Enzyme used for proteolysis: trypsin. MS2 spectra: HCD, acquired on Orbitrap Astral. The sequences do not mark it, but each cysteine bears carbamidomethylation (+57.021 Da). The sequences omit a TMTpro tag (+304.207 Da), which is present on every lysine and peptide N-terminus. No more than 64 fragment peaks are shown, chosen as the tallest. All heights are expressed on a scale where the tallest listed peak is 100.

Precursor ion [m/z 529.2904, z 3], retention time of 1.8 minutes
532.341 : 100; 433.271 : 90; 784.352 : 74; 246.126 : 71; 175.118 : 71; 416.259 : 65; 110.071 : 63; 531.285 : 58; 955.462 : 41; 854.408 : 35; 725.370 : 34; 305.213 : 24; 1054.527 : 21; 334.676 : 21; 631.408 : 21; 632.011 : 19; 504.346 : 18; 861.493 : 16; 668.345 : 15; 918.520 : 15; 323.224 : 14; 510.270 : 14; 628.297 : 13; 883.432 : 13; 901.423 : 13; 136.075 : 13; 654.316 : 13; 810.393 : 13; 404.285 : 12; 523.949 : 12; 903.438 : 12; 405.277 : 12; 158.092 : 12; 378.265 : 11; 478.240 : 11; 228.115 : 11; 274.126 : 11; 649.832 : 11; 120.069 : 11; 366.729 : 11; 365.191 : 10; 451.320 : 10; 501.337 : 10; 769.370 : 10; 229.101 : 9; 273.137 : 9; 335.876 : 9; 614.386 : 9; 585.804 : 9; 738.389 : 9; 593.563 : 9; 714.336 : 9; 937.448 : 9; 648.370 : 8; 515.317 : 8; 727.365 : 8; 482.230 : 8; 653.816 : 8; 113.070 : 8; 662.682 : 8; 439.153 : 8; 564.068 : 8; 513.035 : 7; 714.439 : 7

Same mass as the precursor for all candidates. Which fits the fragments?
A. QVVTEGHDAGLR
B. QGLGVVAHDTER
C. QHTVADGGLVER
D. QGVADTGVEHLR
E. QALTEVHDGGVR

Choice A, QVVTEGHDAGLR. Matching the b and y ions to the spectrum gives 16 for A, 2 for B, 2 for C, 3 for D and 2 for E.

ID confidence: confident, 99%
Fragment assignments:
110.07 H immonium
158.09 y1-NH3
175.12 y1
305.21 intact tag
334.68 y6(2+)
405.28 a1
416.26 y4
433.27 b1
439.15 int. EGHD
504.35 a2
515.32 b2-NH3
531.29 y5
532.34 b2
585.80 b8(2+)
614.39 b3-NH3
631.41 b3
649.83 b10(2+)
668.35 y6
714.44 b4-H2O
725.37 y7
854.41 y8
861.49 b5
918.52 b6
937.45 y9-H2O
955.46 y9
1054.53 y10